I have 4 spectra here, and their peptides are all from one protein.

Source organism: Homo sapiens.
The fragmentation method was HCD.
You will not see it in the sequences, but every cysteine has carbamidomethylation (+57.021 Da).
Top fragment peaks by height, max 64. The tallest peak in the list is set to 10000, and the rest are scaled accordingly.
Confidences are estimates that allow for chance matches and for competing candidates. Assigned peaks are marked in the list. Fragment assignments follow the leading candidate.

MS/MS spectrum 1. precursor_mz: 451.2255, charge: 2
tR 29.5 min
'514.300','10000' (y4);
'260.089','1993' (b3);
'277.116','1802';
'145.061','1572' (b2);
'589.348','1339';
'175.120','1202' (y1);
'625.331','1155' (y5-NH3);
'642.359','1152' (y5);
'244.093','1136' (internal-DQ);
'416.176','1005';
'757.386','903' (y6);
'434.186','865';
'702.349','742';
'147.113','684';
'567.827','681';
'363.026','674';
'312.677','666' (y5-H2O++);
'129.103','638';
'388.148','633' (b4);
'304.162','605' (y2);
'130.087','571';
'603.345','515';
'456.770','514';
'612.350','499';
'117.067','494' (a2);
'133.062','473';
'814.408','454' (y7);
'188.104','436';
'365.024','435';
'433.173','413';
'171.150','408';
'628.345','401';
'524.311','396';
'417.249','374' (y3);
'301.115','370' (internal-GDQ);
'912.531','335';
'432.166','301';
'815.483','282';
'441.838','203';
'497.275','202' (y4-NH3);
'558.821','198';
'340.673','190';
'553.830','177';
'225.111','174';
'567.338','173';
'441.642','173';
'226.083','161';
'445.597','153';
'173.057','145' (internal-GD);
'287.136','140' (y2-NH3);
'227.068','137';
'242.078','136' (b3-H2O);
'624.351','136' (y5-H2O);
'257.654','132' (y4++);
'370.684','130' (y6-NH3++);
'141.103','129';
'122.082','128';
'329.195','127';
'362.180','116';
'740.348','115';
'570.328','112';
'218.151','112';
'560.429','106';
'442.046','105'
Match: SGDQPLER, 99%

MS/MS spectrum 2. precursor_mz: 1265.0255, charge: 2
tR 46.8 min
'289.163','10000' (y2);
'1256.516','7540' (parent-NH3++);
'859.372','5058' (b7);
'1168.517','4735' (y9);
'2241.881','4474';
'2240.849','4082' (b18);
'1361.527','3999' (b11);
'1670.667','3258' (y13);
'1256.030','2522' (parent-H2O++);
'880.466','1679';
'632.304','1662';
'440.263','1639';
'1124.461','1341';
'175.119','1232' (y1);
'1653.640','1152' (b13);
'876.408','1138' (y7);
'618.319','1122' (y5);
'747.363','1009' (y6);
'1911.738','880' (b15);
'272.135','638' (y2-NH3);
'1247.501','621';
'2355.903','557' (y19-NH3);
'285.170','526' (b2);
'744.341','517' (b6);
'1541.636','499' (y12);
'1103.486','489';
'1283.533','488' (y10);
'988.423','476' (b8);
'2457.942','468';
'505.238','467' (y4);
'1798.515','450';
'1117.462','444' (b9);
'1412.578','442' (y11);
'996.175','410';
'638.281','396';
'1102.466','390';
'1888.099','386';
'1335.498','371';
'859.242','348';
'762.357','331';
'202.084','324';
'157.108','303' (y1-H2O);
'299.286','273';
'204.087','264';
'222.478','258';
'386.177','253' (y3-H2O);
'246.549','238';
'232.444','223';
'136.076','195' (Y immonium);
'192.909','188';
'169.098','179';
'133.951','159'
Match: RQGSWEDEEEDYEEELTDNR, 99%

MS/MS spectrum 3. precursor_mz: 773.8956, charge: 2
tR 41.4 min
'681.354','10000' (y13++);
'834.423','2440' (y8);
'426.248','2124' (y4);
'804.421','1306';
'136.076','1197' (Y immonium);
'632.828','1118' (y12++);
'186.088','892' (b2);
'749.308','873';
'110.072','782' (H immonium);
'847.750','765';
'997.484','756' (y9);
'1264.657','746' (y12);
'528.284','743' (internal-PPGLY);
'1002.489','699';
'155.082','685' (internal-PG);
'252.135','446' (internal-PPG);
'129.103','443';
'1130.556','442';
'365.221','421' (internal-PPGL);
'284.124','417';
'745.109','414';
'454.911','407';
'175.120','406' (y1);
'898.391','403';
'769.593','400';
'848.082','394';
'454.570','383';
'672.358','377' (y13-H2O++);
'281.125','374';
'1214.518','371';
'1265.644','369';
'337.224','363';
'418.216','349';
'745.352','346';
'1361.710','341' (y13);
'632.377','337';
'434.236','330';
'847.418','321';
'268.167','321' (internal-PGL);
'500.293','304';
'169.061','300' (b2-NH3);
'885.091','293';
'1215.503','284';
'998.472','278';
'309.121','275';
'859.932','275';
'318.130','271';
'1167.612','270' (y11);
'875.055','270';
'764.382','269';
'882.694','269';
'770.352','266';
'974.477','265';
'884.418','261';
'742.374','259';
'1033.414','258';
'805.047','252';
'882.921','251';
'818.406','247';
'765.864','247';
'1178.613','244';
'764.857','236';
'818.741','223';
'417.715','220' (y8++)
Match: GQPPGLYPSSHPPGR, 99%

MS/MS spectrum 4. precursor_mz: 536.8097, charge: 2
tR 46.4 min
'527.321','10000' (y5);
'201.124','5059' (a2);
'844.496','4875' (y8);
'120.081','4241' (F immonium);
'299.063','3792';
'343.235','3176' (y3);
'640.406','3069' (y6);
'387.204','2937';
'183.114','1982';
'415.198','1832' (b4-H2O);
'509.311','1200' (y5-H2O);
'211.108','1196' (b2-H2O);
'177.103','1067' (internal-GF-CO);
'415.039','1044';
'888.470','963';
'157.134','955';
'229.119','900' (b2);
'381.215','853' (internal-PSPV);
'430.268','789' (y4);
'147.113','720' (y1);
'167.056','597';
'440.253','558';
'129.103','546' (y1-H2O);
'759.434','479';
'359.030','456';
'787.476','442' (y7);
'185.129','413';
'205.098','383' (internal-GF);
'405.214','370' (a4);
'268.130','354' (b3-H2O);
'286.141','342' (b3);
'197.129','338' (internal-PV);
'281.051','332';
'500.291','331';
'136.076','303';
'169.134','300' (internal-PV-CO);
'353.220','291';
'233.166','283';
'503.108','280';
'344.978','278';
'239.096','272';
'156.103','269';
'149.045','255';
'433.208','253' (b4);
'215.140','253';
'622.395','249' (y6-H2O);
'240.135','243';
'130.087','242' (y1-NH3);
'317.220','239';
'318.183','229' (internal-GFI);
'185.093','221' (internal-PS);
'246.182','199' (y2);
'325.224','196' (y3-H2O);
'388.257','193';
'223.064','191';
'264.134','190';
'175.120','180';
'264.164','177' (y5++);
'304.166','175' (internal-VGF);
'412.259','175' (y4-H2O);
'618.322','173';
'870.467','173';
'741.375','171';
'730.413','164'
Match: EVGFIPSPVK, 99%

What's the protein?
Voltage-dependent L-type calcium channel subunit beta-1 (CACNB1, Q02641).

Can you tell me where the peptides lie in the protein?
EVGFIPSPVK (155-164), SGDQPLER (450-457), GQPPGLYPSSHPPGR (473-487), RQGSWEDEEEDYEEELTDNR (544-563).

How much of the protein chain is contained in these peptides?
53/598 residues (9%).